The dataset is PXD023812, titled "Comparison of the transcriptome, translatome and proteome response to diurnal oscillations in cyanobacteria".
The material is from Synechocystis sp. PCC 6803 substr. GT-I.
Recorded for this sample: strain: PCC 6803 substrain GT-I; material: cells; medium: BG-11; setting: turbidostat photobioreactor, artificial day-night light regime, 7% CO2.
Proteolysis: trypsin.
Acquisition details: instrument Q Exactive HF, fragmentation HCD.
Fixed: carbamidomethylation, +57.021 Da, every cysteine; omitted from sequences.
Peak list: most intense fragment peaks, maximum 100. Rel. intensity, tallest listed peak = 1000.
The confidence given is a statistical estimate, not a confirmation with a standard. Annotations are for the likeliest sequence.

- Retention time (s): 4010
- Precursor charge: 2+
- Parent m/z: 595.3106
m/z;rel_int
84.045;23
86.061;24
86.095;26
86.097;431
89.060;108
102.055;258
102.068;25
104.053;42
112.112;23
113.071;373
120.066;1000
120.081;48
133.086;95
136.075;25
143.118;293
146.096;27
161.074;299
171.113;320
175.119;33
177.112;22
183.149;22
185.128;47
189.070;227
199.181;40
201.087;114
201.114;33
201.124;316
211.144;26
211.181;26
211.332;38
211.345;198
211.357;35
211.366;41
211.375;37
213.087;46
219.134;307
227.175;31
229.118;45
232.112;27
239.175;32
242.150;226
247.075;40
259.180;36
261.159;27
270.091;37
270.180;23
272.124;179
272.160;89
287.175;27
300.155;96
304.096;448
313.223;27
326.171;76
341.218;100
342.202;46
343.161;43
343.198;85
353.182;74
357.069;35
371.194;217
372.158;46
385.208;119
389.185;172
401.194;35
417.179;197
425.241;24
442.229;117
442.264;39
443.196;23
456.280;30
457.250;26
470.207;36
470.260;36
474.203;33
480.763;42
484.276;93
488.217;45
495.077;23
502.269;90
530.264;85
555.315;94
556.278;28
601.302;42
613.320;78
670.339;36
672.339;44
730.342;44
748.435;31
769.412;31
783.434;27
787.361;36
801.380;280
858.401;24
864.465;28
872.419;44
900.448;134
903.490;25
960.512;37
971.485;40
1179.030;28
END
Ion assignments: 84.05 [immonium E-H2O]; 86.10 [immonium L/I]; 102.06 [y1-H2O+]; 104.05 [immonium M]; 120.07 [y1+]; 143.12 [int(AV-CO)]; 161.07 [a2+]; 171.11 [int(AV)]; 185.13 [int(LA)]; 189.07 [b2+]; 199.18 [int(IL-CO)]; 201.09 [int(AE)]; 201.12 [y2-H2O+]; 219.13 [y2+]; 227.18 [int(IL)]; 229.12 [int(DI)]; 242.15 [int(AVA)]; 247.08 [int(MD)]; 270.18 [int(VAV)]; 272.12 [int(AEA)]; 272.16 [y3-H2O+]; 300.16 [int(EAV)]; 304.10 [b3+]; 341.22 [int(AVAV)]; 342.20 [int(DIL)]; 371.19 [int(AEAV)]; 385.21 [int(LAEA)]; 389.19 [a4+]; 417.18 [b4+]; 442.26 [y5-H2O+]; 502.27 [a5+]; 530.26 [b5+]; 601.30 [b6+]; 730.34 [b7+]; 801.38 [b8+]; 900.45 [b9+]; 971.49 [b10+]
Top hit: GMDILAEAVAVT (0.99)
Elemental formula: C51H88N12O18S
Monoisotopic mass: 1188.6060 Da
Share of listed intensity explained: 68%
Source protein: Chaperonin GroEL 1 (groEL1, Q05972)
Residues: 18-29
Taxon: Synechocystis sp.
Observed mass: 1188.607 Da